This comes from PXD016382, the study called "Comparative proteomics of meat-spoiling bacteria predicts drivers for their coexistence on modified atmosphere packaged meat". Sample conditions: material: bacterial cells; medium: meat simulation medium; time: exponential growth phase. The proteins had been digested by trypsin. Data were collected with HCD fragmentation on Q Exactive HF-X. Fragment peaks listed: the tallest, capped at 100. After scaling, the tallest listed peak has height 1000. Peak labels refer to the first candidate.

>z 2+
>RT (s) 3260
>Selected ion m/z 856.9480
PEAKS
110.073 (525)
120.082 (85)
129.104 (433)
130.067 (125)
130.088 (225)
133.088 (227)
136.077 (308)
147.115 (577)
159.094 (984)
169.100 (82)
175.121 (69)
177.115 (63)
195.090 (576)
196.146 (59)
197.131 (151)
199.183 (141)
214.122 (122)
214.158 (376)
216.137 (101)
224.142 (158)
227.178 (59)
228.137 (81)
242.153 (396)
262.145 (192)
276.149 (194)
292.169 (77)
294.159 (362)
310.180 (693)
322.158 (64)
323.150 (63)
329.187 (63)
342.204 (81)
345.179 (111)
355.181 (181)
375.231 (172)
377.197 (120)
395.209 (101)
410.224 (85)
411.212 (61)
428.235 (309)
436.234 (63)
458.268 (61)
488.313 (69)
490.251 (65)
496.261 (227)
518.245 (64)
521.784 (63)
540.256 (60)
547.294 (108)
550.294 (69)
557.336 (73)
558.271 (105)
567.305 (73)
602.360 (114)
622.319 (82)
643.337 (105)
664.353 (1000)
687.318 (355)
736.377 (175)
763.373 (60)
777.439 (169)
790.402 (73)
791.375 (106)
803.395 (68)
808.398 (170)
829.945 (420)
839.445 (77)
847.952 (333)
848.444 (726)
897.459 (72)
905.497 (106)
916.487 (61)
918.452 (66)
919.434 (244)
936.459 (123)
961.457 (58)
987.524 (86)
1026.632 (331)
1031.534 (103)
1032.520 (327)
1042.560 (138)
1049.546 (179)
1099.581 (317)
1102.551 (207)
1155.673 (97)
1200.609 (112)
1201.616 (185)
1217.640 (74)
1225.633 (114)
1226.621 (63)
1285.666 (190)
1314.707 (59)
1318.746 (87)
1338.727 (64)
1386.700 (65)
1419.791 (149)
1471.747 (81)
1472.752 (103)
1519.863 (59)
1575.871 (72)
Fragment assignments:
y1	147.115
y2	310.180
y3	496.261
y4	567.305
y5	664.353
y6	777.439
y7	905.497
y8	1042.560
y8^2	521.784
y9	1099.581
y9^2	550.294
y10	1285.666
y10^2	643.337
y11	1471.747
y11^2	736.377
b2	242.153
b3	428.235
b6	808.398
b7	936.459
b8	1049.546
b10	1217.640
y1-18	129.104
y1-17	130.088
y2-18	292.169
b2-18	224.142
b3-18	410.224
b3-17	411.212
b6-17	791.375
b7-18	918.452
b7-17	919.434
b8-18	1031.534
b8-17	1032.520
b10-17	1200.609
b11-17	1386.700
a2	214.158
p-18^2	847.952
p-17^2	848.444
int. PA	169.100
int. GHQ	323.150
int. PAW	355.181
int. GHQI	436.234
int. PAWY	518.245
immonium H	110.073
immonium Y	136.077
immonium W	159.094
y11 M+1	1472.752
Candidate: QLWWGHQIPAWYK
Match probability: 99%
Other possibilities: nothing close
Mods: none | Calculated monoisotopic mass: 1711.8623 Da | Error: +11.2 ppm | Share of listed intensity explained: 62% | Cleavages seen: 11 of 12 | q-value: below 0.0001 | Observed mass: 1711.881 Da | Residues whose order the peaks leave open: Q1-L2
Likely interfering peptide: HGVTYEPLTLNILDK/2 at m/z 856.97, with b2 195.090, y2 262.145, b3 294.159, y3 375.231, b4 395.209, y4 488.313, b5 558.271, y5 602.360, b6 687.318, b8 897.459, y9 1026.632, y10 1155.673, b11 1225.633, y11 1318.746, b12 1338.727, y12 1419.791